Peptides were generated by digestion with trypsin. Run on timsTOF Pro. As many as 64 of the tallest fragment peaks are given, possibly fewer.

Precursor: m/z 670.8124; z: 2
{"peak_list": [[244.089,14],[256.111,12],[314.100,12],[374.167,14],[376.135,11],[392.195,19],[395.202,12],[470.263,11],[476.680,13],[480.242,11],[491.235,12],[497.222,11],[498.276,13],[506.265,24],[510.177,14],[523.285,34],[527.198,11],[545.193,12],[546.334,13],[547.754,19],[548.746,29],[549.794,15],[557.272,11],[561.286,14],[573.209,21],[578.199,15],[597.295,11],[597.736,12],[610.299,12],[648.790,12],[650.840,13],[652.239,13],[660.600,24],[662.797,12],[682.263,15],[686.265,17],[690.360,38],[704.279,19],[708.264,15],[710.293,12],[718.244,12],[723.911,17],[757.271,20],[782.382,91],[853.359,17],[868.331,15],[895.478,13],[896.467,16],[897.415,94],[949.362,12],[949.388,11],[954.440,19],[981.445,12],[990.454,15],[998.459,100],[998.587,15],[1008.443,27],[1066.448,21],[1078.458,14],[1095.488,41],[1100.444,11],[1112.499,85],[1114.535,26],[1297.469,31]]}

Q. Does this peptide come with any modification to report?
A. Yes. Present: carbamidomethylation on C6.

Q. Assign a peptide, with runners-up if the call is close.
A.
- DINTDC[Carbamidomethyl]VNYVK, 99%

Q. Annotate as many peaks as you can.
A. 523.285 = y4 | 782.382 = y6 | 897.415 = y7 | 998.459 = y8 | 1112.499 = y9 | 547.754 = y9-18^2+